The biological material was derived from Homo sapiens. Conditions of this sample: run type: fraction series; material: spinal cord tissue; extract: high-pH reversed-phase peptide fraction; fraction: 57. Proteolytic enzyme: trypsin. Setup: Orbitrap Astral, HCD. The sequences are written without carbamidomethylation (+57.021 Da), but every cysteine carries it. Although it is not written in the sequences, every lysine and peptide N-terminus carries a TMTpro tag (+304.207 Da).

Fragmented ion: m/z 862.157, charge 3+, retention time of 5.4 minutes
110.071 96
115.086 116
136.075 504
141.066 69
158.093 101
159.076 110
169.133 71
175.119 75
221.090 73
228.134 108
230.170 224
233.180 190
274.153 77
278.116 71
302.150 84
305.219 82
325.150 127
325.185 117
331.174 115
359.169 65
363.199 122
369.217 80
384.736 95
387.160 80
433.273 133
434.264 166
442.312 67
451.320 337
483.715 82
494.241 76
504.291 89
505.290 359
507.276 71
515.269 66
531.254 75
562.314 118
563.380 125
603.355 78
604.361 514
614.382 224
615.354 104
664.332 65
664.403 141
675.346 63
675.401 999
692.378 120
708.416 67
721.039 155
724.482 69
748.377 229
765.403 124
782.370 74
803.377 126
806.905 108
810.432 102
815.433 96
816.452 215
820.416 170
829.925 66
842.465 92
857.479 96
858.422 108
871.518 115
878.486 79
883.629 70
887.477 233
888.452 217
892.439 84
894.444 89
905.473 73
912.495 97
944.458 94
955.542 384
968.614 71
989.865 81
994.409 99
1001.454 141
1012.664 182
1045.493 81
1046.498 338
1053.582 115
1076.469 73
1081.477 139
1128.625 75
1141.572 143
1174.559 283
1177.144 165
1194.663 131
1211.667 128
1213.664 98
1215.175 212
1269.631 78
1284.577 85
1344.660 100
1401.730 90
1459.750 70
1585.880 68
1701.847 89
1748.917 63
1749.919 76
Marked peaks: 451.32 y1 +K, 883.63 y2 +K, 442.31 y2(2+), 1012.66 y3 +E, 563.38 y4(2+) +L, 664.40 y6(2+) +SD, 1585.88 y8 +EE, 857.48 y9(2+) +Q, 955.54 y11(2+) +PV, 434.26 b1 +E, 505.29 b2 +A, 604.36 b3 +V, 675.40 b4 +A, 871.52 b6 +PV, 1128.63 b8 +QE, 1459.75 b11 +ESD, 1701.85 b13 +LE, 325.19 internal PVQ
Peptide: EAVAPVQEESDLEKK (prob. 0.99)
Mods: only the fixed ones | Elemental formula: C95[13C]21H193N21[15N]6O37 | Calculated monoisotopic mass: 2583.4577 Da | Matched intensity: 29% | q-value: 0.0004 | Protein's organism: Homo sapiens | Measured neutral mass: 2583.449 Da | Order taken from the database: P5-V6, S10-D11